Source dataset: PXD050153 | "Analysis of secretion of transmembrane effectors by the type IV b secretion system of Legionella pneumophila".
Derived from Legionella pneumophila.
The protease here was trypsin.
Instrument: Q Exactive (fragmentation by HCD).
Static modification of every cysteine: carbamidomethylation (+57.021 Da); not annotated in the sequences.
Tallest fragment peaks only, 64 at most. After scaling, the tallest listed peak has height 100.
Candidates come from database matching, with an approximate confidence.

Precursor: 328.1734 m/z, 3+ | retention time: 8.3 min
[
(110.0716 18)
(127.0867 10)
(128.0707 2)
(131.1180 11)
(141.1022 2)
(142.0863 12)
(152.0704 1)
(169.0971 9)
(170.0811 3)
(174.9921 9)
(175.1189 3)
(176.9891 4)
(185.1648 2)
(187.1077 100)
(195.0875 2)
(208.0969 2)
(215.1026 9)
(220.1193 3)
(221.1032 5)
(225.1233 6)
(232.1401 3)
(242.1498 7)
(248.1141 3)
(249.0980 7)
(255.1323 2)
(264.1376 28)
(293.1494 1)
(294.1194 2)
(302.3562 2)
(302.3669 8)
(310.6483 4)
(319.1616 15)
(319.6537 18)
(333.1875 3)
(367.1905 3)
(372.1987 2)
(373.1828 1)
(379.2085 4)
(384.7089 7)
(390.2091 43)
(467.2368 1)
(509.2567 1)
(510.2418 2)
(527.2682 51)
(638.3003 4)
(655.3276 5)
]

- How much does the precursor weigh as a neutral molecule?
  A neutral mass of 981.498 Da follows from (m/z − 1.00728) × 3.

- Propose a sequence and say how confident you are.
  1. DVIQHGTGR | 0.99

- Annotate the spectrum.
  175.12,y1
232.14,y2
333.19,y3
390.21,y4
527.27,y5
264.14,y5^2
655.33,y6
384.71,y7^2
215.10,b2
372.20,y4-H2O
373.18,y4-NH3
509.26,y5-H2O
510.24,y5-NH3
255.13,y5-H2O^2
638.30,y6-NH3
319.16,y6-H2O^2
319.65,y6-NH3^2
187.11,a2
195.09,HG internal
242.15,IQ internal
379.21,IQH internal
110.07,imm H

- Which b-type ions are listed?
  b2.

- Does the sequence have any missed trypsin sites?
  None present.